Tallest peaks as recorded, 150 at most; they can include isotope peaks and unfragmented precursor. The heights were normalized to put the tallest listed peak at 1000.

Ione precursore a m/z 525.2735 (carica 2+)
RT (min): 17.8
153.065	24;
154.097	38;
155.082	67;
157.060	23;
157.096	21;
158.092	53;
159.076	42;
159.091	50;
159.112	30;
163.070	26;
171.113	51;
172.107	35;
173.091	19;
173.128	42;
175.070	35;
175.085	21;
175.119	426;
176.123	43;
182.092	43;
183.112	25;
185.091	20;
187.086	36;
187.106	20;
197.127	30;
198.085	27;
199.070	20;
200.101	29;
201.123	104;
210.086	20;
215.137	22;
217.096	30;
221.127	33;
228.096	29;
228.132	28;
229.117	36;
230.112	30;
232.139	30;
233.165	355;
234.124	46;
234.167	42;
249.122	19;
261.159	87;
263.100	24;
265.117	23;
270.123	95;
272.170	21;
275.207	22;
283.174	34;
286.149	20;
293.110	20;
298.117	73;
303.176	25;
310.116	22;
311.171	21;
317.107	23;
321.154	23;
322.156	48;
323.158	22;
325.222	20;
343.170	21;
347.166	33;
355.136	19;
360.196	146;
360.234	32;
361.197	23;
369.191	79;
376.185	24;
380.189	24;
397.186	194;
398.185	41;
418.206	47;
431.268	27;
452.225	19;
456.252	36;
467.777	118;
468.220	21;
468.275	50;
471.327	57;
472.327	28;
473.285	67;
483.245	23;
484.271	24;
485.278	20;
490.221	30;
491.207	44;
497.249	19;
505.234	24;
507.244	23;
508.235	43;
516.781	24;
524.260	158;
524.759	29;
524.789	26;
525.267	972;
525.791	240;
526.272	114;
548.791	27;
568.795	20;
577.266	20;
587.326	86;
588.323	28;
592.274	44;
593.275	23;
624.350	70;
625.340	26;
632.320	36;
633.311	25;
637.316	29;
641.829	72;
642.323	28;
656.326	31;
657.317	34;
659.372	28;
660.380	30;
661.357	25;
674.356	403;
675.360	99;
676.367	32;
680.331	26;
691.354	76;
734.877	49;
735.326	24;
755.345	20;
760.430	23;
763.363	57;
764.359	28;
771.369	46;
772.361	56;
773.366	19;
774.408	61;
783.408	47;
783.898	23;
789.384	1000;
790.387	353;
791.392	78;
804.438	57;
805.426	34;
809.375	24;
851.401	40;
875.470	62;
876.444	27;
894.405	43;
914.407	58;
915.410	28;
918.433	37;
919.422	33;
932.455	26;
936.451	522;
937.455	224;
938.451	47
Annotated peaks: 158.092 y1-17, 171.113 internal IG, 175.119 y1, 176.123 y1 13C, 228.132 internal NI, 233.165 a2, 234.167 a2 13C, 261.159 b2, 263.100 internal FD, 286.149 y2-17, 303.176 y2, 317.107 internal DSN, 343.170 y3-17, 360.196 y3, 361.197 y3 13C, 376.185 b3, 456.252 y4-17, 473.285 y4, 525.267 parent(2+), 577.266 b5, 587.326 y5, 674.356 y6, 675.360 y6 13C, 676.367 y6 13C2, 771.369 y7-18, 772.361 y7-17, 773.366 y7-17 13C, 789.384 y7, 790.387 y7 13C, 791.392 y7 13C2, 918.433 y8-18, 919.422 y8-17, 936.451 y8, 937.455 y8 13C, 938.451 y8 13C2
What it could be:
  IFDSNIGQR	confident
Modified residues: none; Chemical formula: C45H72N14O15; Monoisotopic mass: 1048.5302 Da; Error: +2.2 ppm; Bonds covered: 8 of 8; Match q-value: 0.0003; Order not shown by the fragments: none

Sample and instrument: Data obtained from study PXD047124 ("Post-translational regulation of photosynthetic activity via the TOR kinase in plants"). The sample is from Nicotiana benthamiana. Experimental condition: material: leaf; treatment: vehicle (DMSO). The peptides come from proteins digested with trypsin. The instrument in this experiment was Q Exactive; ions were fragmented by HCD.